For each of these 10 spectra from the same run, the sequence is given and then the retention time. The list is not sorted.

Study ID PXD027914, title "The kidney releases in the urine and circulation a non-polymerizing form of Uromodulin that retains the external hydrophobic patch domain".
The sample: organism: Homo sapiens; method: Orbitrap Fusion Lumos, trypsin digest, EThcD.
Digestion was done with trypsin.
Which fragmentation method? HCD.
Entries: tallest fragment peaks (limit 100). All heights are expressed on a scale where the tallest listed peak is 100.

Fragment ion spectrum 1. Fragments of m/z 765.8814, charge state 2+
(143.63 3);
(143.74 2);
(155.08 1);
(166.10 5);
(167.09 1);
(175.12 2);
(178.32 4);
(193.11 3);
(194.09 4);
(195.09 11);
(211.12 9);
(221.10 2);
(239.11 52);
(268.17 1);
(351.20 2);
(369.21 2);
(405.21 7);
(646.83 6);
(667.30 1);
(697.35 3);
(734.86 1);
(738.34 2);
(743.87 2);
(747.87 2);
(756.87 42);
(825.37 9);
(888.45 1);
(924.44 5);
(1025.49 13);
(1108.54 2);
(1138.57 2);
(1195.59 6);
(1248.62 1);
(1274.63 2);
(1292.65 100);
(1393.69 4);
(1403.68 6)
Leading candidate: HTPGITVSAFDTER
Confidence: 0.99
Peak identities: 155.08 (internal PG) | 175.12 (y1) | 211.12 (a2) | 221.10 (b2-H2O) | 239.11 (b2) | 268.17 (internal PGI) | 369.21 (internal TPGI) | 405.21 (y3) | 646.83 (y12++) | 667.30 (y5) | 697.35 (y13++) | 738.34 (y6) | 756.87 (p-H2O++) | 825.37 (y7) | 924.44 (y8) | 1025.49 (y9) | 1108.54 (b11-H2O) | 1138.57 (y10) | 1195.59 (y11) | 1274.63 (y12-H2O) | 1292.65 (y12) | 1393.69 (y13)
Retention time: 55.1 min

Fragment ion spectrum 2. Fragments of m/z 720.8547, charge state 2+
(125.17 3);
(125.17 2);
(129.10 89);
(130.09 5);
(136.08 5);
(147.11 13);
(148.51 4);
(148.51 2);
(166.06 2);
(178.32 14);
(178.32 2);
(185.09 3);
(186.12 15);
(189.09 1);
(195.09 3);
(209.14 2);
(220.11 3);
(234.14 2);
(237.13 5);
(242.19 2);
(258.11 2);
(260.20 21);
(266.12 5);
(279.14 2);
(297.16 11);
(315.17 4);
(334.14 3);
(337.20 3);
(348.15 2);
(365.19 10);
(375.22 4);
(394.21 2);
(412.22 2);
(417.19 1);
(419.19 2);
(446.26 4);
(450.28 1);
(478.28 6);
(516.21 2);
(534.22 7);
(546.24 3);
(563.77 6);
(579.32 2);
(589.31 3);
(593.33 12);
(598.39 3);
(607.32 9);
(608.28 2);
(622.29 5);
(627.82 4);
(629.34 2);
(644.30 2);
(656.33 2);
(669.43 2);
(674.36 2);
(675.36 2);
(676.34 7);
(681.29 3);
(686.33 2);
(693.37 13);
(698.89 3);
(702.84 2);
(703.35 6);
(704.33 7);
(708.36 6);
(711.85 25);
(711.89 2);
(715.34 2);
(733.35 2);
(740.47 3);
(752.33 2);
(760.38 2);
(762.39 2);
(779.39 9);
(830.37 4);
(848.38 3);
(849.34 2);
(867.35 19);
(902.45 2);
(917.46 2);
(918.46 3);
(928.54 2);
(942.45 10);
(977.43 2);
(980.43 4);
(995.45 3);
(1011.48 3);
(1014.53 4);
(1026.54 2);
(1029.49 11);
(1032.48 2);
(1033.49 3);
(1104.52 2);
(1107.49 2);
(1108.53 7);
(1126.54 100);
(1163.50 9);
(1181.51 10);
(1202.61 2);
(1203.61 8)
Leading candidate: EGKPSYADFADLK
Confidence: 0.99
Peak identities: 129.10 (y1-H2O) | 130.09 (y1-NH3) | 136.08 (imm(Y)) | 147.11 (y1) | 185.09 (internal PS) | 186.12 (internal GK) | 242.19 (y2-H2O) | 260.20 (y2) | 297.16 (b3-H2O) | 315.17 (b3) | 334.14 (internal ADF) | 348.15 (internal PSY) | 375.22 (y3) | 394.21 (b4-H2O) | 412.22 (b4) | 419.19 (internal PSYA) | 446.26 (y4) | 534.22 (internal PSYAD) | 563.77 (y10++) | 593.33 (y5) | 627.82 (y11++) | 644.30 (b6-H2O) | 656.33 (y12++) | 681.29 (internal PSYADF) | 708.36 (y6) | 711.85 (p-H2O++) | 715.34 (b7-H2O) | 733.35 (b7) | 779.39 (y7) | 830.37 (b8-H2O) | 848.38 (b8) | 942.45 (y8) | 977.43 (b9-H2O) | 995.45 (b9) | 1011.48 (y9-H2O) | 1029.49 (y9) | 1108.53 (y10-H2O) | 1126.54 (y10) | 1163.50 (b11-H2O) | 1181.51 (b11)
Retention time: 58.9 min

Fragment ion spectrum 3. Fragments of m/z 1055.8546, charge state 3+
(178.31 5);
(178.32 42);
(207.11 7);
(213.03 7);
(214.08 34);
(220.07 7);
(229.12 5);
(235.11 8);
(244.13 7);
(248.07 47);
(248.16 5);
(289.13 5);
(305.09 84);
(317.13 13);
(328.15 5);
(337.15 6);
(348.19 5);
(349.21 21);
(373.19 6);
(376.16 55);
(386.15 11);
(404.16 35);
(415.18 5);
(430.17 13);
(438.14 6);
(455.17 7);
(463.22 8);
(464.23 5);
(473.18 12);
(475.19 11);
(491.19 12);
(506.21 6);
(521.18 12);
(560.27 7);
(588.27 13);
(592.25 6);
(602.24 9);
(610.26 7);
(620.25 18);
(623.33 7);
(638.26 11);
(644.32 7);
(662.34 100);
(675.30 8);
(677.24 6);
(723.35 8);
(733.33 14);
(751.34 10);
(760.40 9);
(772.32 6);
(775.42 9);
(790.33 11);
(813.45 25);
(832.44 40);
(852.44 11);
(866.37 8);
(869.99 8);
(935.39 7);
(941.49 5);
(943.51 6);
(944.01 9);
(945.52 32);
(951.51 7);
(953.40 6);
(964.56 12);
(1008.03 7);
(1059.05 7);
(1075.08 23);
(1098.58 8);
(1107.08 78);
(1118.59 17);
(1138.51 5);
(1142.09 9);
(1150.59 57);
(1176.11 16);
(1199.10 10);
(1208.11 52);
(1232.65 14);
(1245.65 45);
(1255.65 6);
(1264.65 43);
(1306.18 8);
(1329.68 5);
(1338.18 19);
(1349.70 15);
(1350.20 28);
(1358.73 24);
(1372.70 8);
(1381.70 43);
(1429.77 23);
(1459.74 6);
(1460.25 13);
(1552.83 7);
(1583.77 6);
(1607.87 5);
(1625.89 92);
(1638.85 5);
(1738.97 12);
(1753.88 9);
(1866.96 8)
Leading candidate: SC(+57.02)GVSFLDSPTEM(+15.99)LPVALHYLGLPTDTTK
Confidence: 0.99
Peak identities: 207.11 (internal SF-CO) | 220.07 (a2) | 229.12 (internal LD) | 235.11 (internal SF) | 244.13 (internal GVS) | 248.07 (b2) | 248.16 (y2) | 305.09 (b3) | 317.13 (internal C(+57.02)GV) | 328.15 (internal PTE) | 348.19 (internal SFL) | 349.21 (y3) | 376.16 (a4) | 386.15 (b4-H2O) | 404.16 (b4) | 415.18 (internal SPTE) | 463.22 (internal SFLD) | 464.23 (y4) | 473.18 (b5-H2O) | 475.19 (internal PTEM(+15.99)) | 491.19 (b5) | 588.27 (internal PTEM(+15.99)L) | 610.26 (a6) | 620.25 (b6-H2O) | 623.33 (y11++) | 638.26 (b6) | 644.32 (y6-H2O) | 662.34 (y6) | 723.35 (a7) | 733.33 (b7-H2O) | 751.34 (b7) | 775.42 (y7) | 813.45 (y15++) | 832.44 (y8) | 866.37 (b8) | 869.99 (y16++) | 935.39 (b9-H2O) | 943.51 (y17++) | 944.01 (y17++ isotope) | 945.52 (y9) | 953.40 (b9) | 1008.03 (y18++) | 1075.08 (y20-CH4SO++) | 1098.58 (y20-NH3++) | 1107.08 (y20++) | 1118.59 (y21-CH4SO++) | 1142.09 (y21-NH3++) | 1150.59 (y21++) | 1176.11 (y22-CH4SO++) | 1199.10 (y22-H2O++) | 1208.11 (y22++) | 1232.65 (y23-CH4SO++) | 1245.65 (y11) | 1255.65 (y23-H2O++) | 1264.65 (y23++) | 1306.18 (y24-CH4SO++) | 1329.68 (y24-NH3++) | 1338.18 (y24++) | 1349.70 (y25-CH4SO++) | 1350.20 (y25-CH4SO++ isotope) | 1358.73 (y12) | 1372.70 (y25-H2O++) | 1381.70 (y25++) | 1429.77 (y13) | 1459.74 (y27++) | 1460.25 (y27++ isotope) | 1607.87 (y15-H2O) | 1625.89 (y15) | 1738.97 (y16)
Retention time: 159.9 min

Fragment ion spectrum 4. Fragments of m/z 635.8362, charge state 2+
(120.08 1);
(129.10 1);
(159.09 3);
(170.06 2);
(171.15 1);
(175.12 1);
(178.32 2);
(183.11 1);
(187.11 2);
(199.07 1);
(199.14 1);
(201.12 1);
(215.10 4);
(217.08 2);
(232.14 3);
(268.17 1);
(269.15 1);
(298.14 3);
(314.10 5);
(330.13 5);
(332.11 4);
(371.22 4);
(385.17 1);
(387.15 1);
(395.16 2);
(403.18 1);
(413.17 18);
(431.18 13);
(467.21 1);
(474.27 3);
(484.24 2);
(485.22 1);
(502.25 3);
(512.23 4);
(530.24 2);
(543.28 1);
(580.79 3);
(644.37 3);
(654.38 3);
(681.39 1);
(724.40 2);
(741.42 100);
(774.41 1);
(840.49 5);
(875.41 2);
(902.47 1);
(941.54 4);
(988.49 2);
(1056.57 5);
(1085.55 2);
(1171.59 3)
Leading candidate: VDDTVPGILEGR
Confidence: 0.99
Peak identities: 175.12 (y1) | 183.11 (internal TV-H2O) | 187.11 (a2) | 199.07 (internal DT-H2O) | 201.12 (internal TV) | 215.10 (b2) | 217.08 (internal DT) | 232.14 (y2) | 268.17 (internal PGI) | 314.10 (internal DDT-H2O) | 330.13 (b3) | 332.11 (internal DDT) | 371.22 (y7++) | 403.18 (a4) | 413.17 (b4-H2O) | 431.18 (b4) | 474.27 (y4) | 502.25 (a5) | 512.23 (b5-H2O) | 530.24 (b5) | 644.37 (y6) | 724.40 (y7-NH3) | 741.42 (y7) | 840.49 (y8) | 941.54 (y9) | 1056.57 (y10) | 1171.59 (y11)
Retention time: 79.5 min

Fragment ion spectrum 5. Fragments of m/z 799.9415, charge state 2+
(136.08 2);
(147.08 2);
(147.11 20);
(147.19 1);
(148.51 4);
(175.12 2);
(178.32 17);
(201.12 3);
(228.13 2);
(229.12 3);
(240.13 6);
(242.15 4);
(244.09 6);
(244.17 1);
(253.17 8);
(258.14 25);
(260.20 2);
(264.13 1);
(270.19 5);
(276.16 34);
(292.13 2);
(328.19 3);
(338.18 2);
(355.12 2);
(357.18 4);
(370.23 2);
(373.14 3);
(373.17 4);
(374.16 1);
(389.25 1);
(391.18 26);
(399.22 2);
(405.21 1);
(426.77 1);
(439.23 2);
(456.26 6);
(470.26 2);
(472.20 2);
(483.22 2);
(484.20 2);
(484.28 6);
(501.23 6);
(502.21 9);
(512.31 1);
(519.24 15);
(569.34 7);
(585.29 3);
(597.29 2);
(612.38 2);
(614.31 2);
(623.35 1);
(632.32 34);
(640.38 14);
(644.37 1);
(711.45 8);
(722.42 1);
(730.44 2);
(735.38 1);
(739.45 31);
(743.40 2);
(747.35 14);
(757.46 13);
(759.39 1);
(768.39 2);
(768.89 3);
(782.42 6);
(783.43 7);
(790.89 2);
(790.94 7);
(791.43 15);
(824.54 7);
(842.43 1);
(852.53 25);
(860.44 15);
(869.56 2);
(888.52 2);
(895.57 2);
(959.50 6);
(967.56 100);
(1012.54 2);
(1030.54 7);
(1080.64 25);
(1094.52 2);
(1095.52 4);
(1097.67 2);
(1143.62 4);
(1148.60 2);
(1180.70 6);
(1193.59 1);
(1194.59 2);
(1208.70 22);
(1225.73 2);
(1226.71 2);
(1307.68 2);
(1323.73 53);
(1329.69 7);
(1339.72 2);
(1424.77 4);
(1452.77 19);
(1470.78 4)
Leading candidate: LRGEIAVLDIQDEK
Confidence: 0.99
Peak identities: 147.11 (y1) | 201.12 (internal LD-CO) | 229.12 (internal LD) | 242.15 (internal IQ) | 244.09 (internal QD) | 253.17 (b2-NH3) | 258.14 (y2-H2O) | 270.19 (b2) | 276.16 (y2) | 328.19 (internal VLD) | 355.12 (internal QDE-H2O) | 357.18 (internal DIQ) | 370.23 (b7++) | 373.14 (internal QDE) | 373.17 (y3-H2O) | 374.16 (y3-NH3) | 391.18 (y3) | 399.22 (internal AVLD) | 426.77 (b8++) | 439.23 (b4-NH3) | 456.26 (b4) | 470.26 (internal LDIQ) | 472.20 (internal DIQD) | 484.28 (b9++) | 501.23 (y4-H2O) | 502.21 (y4-NH3) | 519.24 (y4) | 569.34 (b5) | 612.38 (a6) | 614.31 (y5-H2O) | 623.35 (b6-NH3) | 632.32 (y5) | 640.38 (b6) | 711.45 (a7) | 722.42 (b7-NH3) | 739.45 (b7) | 743.40 (y13++) | 747.35 (y6) | 790.94 (p-H2O++) | 791.43 (p-NH3++) | 824.54 (a8) | 842.43 (y7-H2O) | 852.53 (b8) | 860.44 (y7) | 959.50 (y8) | 967.56 (b9) | 1030.54 (y9) | 1080.64 (b10) | 1143.62 (y10) | 1180.70 (a11) | 1208.70 (b11) | 1323.73 (b12) | 1329.69 (y12) | 1424.77 (a13) | 1452.77 (b13)
Retention time: 70.0 min

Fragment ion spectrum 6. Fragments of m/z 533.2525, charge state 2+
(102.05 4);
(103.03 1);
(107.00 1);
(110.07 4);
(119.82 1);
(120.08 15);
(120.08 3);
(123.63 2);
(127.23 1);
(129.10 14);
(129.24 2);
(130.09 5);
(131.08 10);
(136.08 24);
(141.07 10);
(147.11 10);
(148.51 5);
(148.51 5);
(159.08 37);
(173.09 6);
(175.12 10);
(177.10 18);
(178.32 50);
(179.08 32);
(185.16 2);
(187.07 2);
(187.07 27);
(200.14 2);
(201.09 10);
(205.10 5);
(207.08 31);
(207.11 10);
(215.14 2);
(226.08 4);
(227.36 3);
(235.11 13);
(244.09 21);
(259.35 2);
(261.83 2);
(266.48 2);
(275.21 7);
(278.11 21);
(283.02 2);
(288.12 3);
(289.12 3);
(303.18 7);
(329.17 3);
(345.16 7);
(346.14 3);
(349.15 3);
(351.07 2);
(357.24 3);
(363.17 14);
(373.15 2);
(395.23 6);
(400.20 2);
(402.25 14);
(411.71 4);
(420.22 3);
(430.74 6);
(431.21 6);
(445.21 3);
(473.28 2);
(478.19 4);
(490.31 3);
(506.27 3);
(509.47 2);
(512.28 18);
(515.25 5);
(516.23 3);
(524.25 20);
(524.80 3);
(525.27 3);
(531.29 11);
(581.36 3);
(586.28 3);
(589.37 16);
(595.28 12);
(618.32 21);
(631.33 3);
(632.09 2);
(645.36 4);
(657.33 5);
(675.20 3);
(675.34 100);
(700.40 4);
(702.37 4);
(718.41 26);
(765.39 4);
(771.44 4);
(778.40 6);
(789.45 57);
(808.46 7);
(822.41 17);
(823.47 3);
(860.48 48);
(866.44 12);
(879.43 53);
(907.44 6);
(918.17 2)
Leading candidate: GEGFGSEVQR
Confidence: 0.99
Peak identities: 102.05 (imm(E)) | 120.08 (imm(F)) | 159.08 (a2) | 175.12 (y1) | 187.07 (b2) | 226.08 (b3-H2O) | 244.09 (b3) | 303.18 (y2) | 329.17 (y6-H2O++) | 349.15 (internal GFGS) | 373.15 (b4-H2O) | 402.25 (y3) | 411.71 (y7++) | 431.21 (y8-H2O++) | 524.25 (p-H2O++) | 531.29 (y4) | 618.32 (y5) | 657.33 (y6-H2O) | 675.34 (y6) | 822.41 (y7) | 879.43 (y8)
Retention time: 23.0 min

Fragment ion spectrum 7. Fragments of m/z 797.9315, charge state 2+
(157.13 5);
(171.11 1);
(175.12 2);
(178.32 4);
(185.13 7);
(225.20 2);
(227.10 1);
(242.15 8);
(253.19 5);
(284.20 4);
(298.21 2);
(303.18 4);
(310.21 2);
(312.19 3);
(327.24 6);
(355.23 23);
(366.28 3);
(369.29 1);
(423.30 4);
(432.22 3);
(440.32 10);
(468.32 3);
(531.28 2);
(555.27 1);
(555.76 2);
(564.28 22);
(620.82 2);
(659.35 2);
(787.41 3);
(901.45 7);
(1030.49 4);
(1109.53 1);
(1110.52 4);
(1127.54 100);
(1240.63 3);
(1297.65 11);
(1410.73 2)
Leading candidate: ALLGLPENQQVEGAR
Confidence: 0.99
Peak identities: 157.13 (a2) | 171.11 (internal LG) | 175.12 (y1) | 185.13 (b2) | 227.10 (internal PE) | 284.20 (internal LLG) | 298.21 (b3) | 303.18 (y3) | 327.24 (a4) | 355.23 (b4) | 432.22 (y4) | 440.32 (a5) | 468.32 (b5) | 531.28 (y5) | 555.27 (y10-H2O++) | 555.76 (y10-NH3++) | 564.28 (y10++) | 620.82 (y11++) | 659.35 (y6) | 787.41 (y7) | 901.45 (y8) | 1030.49 (y9) | 1109.53 (y10-H2O) | 1110.52 (y10-NH3) | 1127.54 (y10) | 1240.63 (y11) | 1297.65 (y12) | 1410.73 (y13)
Retention time: 75.1 min

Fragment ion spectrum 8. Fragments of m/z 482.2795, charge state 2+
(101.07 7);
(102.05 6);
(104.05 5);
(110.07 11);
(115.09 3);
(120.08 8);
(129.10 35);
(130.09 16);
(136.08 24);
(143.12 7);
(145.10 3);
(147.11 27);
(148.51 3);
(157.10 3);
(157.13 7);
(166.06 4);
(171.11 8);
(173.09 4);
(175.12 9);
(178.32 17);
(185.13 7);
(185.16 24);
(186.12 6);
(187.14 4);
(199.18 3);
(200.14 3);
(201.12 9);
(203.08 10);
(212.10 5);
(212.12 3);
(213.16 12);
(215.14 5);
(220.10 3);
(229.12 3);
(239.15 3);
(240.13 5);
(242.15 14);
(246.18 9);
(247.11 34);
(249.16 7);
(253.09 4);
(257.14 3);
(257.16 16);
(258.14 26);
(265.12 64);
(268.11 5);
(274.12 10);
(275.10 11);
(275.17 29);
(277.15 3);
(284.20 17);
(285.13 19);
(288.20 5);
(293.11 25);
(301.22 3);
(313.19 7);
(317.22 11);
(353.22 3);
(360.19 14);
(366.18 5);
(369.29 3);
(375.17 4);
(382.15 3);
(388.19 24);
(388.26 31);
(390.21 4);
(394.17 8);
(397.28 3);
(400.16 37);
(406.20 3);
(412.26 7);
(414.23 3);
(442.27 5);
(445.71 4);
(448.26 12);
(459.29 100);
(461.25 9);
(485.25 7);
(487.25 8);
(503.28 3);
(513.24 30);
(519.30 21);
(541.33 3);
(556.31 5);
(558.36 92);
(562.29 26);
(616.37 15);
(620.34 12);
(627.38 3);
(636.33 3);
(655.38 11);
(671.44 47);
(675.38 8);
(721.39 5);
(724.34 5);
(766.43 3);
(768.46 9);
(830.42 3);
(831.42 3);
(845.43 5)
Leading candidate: EYIVALQK
Confidence: 0.99
Peak identities: 101.07 (imm(Q)) | 102.05 (a1) | 129.10 (y1-H2O) | 130.09 (y1-NH3) | 136.08 (imm(Y)) | 143.12 (internal VA-CO) | 147.11 (y1) | 157.13 (internal AL-CO) | 171.11 (internal VA) | 185.13 (internal AL) | 185.16 (internal IV-CO) | 213.16 (internal IV) | 242.15 (internal LQ) | 249.16 (internal YI-CO) | 257.16 (y2-H2O) | 258.14 (y2-NH3) | 265.12 (a2) | 275.10 (b2-H2O) | 275.17 (y2) | 277.15 (internal YI) | 284.20 (internal IVA) | 293.11 (b2) | 313.19 (internal ALQ) | 388.19 (b3-H2O) | 388.26 (y3) | 397.28 (internal IVAL) | 406.20 (b3) | 412.26 (internal VALQ) | 442.27 (y4-NH3) | 459.29 (y4) | 487.25 (b4-H2O) | 541.33 (y5-NH3) | 558.36 (y5) | 671.44 (y6)
Looks chimeric with: AAGDKLVIITATNR [z=3] - 175.12 (y1) | 390.21 (y3) | 461.25 (y4) | 556.31 (b6) | 562.29 (y5) | 655.38 (b7) | 675.38 (y6) | 768.46 (b8)
Retention time: 50.1 min

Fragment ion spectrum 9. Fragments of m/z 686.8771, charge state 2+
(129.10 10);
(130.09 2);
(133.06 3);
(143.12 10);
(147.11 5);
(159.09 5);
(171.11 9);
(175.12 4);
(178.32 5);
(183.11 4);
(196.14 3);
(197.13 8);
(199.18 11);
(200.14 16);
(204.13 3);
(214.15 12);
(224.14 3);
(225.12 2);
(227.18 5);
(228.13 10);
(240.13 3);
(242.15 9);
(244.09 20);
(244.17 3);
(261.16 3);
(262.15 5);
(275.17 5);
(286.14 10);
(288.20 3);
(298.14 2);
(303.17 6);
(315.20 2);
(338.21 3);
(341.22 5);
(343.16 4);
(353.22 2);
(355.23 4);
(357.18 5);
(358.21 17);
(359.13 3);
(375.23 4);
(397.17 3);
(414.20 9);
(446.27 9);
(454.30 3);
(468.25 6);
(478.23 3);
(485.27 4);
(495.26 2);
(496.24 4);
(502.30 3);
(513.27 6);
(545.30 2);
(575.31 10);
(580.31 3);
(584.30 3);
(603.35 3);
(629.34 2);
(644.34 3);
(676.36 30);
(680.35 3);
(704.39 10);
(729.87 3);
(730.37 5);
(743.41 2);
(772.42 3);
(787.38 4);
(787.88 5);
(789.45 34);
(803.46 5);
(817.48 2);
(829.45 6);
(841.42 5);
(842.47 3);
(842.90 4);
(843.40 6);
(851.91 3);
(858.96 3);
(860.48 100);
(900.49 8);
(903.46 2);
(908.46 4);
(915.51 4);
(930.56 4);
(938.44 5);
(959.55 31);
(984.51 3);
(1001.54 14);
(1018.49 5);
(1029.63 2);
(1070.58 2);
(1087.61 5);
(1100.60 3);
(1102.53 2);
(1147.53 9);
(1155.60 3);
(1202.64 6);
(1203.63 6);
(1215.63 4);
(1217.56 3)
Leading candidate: GLDQVALTEAISR
Confidence: 0.99
Peak identities: 143.12 (a2) | 171.11 (b2) | 175.12 (y1) | 200.14 (internal QV-CO) | 228.13 (internal QV) | 244.09 (internal DQ) | 262.15 (y2) | 286.14 (b3) | 343.16 (internal DQV) | 357.18 (internal LDQ) | 358.21 (y3-NH3) | 375.23 (y3) | 397.17 (b4-NH3) | 414.20 (b4) | 446.27 (y4) | 485.27 (a5) | 495.26 (b5-H2O) | 496.24 (b5-NH3) | 513.27 (b5) | 575.31 (y5) | 584.30 (b6) | 676.36 (y6) | 772.42 (y7-NH3) | 789.45 (y7) | 842.47 (y8-H2O) | 860.48 (y8) | 959.55 (y9) | 1070.58 (y10-NH3) | 1087.61 (y10) | 1202.64 (y11)
Looks chimeric with: QLLQDGWDVTATVRDPNK [z=3] - 147.11 (y1) | 242.15 (b2) | 261.16 (y2) | 355.23 (b3) | 629.34 (y5) | 829.45 (y7) | 841.42 (b7) | 900.49 (y8) | 1001.54 (y9) | 1100.60 (y10) | 1215.63 (y11)
Retention time: 89.0 min

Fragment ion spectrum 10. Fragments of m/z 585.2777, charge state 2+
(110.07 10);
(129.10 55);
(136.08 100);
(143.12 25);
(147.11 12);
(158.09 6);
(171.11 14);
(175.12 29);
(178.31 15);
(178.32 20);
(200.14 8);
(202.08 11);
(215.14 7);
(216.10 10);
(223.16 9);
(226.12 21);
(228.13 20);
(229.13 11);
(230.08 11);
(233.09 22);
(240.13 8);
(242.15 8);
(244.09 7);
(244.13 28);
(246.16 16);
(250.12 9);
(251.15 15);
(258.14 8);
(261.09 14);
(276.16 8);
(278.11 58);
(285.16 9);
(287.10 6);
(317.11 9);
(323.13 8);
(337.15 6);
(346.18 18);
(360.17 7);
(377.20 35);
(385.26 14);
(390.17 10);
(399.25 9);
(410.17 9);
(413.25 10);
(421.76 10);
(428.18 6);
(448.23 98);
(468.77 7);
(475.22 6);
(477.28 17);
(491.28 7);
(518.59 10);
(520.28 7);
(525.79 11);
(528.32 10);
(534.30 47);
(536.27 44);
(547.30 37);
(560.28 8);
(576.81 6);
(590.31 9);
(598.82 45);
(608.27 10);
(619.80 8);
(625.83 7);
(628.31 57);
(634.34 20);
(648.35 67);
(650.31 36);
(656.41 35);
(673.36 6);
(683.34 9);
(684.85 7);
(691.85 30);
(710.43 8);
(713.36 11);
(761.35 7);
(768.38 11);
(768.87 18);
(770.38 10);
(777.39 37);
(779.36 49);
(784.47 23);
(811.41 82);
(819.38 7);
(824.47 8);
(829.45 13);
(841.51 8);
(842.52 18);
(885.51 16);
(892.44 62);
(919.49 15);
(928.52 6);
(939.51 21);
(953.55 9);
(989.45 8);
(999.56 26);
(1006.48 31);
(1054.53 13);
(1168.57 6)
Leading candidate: YNIENPYEK
Confidence: 0.99
Peak identities: 129.10 (y1-H2O) | 136.08 (imm(Y)) | 147.11 (y1) | 250.12 (a2) | 258.14 (y2-H2O) | 261.09 (b2-NH3) | 276.16 (y2) | 278.11 (b2) | 390.17 (internal PYE) | 536.27 (y4) | 650.31 (y5) | 761.35 (y6-H2O) | 779.36 (y6) | 892.44 (y7) | 989.45 (y8-NH3) | 1006.48 (y8)
Retention time: 46.7 min